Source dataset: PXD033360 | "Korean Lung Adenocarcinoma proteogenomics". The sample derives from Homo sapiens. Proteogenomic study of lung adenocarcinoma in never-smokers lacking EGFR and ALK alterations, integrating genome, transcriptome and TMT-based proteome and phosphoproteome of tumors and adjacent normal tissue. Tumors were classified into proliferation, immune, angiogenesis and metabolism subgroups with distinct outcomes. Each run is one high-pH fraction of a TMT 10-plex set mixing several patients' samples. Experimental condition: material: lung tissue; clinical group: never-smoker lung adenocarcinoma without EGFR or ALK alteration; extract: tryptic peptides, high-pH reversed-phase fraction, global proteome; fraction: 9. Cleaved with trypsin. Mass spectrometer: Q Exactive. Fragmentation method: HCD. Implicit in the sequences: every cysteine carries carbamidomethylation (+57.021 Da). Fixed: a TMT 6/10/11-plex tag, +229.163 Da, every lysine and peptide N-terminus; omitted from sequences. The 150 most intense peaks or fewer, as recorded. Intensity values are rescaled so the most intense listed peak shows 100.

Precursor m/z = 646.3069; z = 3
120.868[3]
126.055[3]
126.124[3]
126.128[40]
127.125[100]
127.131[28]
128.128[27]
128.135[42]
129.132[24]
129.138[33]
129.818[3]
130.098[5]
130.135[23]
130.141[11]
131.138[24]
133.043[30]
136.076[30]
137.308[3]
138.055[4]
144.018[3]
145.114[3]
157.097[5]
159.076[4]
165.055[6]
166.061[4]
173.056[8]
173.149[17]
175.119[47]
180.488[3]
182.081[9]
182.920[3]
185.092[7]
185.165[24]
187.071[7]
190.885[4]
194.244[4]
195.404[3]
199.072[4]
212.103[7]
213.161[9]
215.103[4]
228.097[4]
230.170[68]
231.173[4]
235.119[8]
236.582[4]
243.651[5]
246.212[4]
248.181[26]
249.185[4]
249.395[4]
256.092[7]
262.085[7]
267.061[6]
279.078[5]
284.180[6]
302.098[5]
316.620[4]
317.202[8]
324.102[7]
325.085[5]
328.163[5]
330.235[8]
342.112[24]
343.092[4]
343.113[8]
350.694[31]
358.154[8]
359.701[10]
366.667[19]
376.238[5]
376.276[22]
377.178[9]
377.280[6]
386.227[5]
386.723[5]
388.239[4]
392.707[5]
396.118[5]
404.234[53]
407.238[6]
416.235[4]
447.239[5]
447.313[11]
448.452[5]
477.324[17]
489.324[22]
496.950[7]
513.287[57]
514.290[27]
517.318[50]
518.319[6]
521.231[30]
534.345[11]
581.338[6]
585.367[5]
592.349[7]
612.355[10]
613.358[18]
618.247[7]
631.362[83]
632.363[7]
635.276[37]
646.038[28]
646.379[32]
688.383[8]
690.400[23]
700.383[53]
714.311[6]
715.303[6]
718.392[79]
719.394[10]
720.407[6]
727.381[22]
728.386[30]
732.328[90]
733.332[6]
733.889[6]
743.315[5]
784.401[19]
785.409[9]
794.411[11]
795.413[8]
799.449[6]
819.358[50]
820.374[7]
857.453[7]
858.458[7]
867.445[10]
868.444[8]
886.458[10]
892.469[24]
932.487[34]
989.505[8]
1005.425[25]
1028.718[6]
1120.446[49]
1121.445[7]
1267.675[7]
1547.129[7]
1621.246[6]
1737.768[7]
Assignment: SSINSVDGESPNGSSDR
Probability correct: 99%
Chemical formula: C73[13C]4H126N23[15N]O34; Calculated monoisotopic mass: 1935.8973 Da; Backbone bonds with an ion: 14 of 16; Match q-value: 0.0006; Source protein: TBC1 domain family member 23 (TBC1D23, Q9NUY8); Protein positions: 465-481; Taxon: Homo sapiens; Observed mass: 1935.899 Da
Assigned peaks: reporter at 126.124 | reporter at 126.128 | reporter at 127.125 | reporter at 127.131 | reporter at 128.128 | reporter at 128.135 | reporter at 129.132 | reporter at 129.138 | reporter at 130.135 | reporter at 130.141 | reporter at 131.138 | SP-28 internal at 157.097 | GE-28 internal at 159.076 | DG internal at 173.056 | y1 at 175.119 | SP internal at 185.092 | GE internal at 187.071 | PN internal at 212.103 | VD internal at 215.103 | whole tag at 230.170 | whole tag M+1 at 231.173 | DGE internal at 302.098 | b1 at 317.202 | y7-17^2 at 358.154 | y7^2 at 366.667 | a2 at 376.238 | y3 at 377.178 | b2-18 at 386.227 | b2 at 404.234 | a3 at 489.324 | b3 at 517.318 | b3 M+1 at 518.319 | y5 at 521.231 | y6-17 at 618.247 | b4 at 631.362 | b4 M+1 at 632.363 | y6 at 635.276 | a5 at 690.400 | b5-18 at 700.383 | y7-18 at 714.311 | y7-17 at 715.303 | b5 at 718.392 | b5 M+1 at 719.394 | y7 at 732.328 | y7 M+1 at 733.332 | b6-18 at 799.449 | y8 at 819.358 | b7 at 932.487 | b8 at 989.505 | y10 at 1005.425 | y11 at 1120.446 | y11 M+1 at 1121.445